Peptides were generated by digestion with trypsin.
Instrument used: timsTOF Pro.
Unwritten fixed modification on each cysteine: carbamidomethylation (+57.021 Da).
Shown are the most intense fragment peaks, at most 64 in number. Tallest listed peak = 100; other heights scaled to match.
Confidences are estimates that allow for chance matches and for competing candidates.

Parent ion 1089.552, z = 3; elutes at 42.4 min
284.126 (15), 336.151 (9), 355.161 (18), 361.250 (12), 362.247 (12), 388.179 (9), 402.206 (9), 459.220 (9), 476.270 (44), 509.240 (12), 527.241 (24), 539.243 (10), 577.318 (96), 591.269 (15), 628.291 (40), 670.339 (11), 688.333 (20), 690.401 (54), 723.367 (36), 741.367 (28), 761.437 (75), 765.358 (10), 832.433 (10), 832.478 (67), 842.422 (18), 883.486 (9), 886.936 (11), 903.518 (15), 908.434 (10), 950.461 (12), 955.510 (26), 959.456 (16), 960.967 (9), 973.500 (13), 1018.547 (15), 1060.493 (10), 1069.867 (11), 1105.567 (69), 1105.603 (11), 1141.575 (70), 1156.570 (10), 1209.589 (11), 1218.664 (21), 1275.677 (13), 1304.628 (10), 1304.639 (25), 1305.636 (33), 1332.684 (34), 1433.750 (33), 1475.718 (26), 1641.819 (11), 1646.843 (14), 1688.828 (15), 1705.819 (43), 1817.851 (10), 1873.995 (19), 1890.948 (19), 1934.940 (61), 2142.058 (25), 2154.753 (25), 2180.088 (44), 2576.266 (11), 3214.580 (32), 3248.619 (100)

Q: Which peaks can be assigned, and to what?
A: 361.250 [y3]; 476.270 [y4]; 577.318 [y5]; 690.401 [y6]; 761.437 [y7]; 832.478 [y8]; 903.518 [y9]; 1018.547 [y10]; 1105.567 [y11]; 1218.664 [y12]; 1275.677 [y13]; 1332.684 [y14]; 1433.750 [y15]; 1156.570 [y23^2]; 284.126 [b3]; 355.161 [b4]; 527.241 [b6]; 628.291 [b7]; 741.367 [b8]; 842.422 [b9]; 955.510 [b10]; 1141.575 [b12]; 1304.639 [b13]; 1705.819 [b17]; 1934.940 [b19]; 973.500 [y20-17^2]; 2180.088 [y22-17]; 509.240 [b6-18]; 723.367 [b8-18]; 1688.828 [b17-17]; 459.220 [internal TQTQ]; 1305.636 [b13 iso1]

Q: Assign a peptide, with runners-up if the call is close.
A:
1. APDAATTLTLDAYATQTQTGGLSDAAALTN[+0.9840]TLK 98%

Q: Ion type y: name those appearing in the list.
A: y3, y4, y5, y6, y7, y8, y9, y10, y11, y12, y13, y14, y15 and y23.

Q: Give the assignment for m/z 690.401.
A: m/z 690.401: y6, the last 6 residues (LTNTLK), charge 1+.